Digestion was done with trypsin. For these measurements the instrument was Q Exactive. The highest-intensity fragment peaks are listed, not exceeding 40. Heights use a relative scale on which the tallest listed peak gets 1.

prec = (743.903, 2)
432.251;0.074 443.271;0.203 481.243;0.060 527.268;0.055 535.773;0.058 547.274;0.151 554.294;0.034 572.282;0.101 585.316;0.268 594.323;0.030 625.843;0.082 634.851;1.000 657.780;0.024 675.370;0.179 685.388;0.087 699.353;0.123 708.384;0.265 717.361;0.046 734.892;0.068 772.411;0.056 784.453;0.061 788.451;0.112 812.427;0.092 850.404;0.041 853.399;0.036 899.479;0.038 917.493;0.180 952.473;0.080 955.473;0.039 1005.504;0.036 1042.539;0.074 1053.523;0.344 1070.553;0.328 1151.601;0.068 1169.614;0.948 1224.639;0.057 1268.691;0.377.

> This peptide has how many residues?
13 amino acid residues.

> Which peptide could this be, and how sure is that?
AFVVH(ox)ELKDDLGK (confidence 90%)

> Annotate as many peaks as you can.
432.251 (y4), 481.243 (internal VVH(ox)E), 527.268 (y9-NH3(2+)), 535.773 (y9(2+)), 547.274 (y5), 585.316 (y10(2+)), 625.843 (y11-H2O(2+)), 634.851 (y11(2+)), 675.370 (y6), 699.353 (b6), 708.384 (y12(2+)), 734.892 (prec-H2O(2+)), 788.451 (y7), 812.427 (b7), 899.479 (y8-H2O), 917.493 (y8), 1053.523 (y9-NH3), 1070.553 (y9), 1151.601 (y10-H2O), 1169.614 (y10), 1268.691 (y11)

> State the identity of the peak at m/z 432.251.
The peak at m/z 432.251 comes from y4, that is, the last 4 residues (DLGK), charge 1+.

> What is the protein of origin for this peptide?
Superoxide dismutase [Cu-Zn] 2, chloroplastic (CSD2, O78310), residues 178 to 190 (shared; other genes: 1).

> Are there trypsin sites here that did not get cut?
The count is 1, after K8.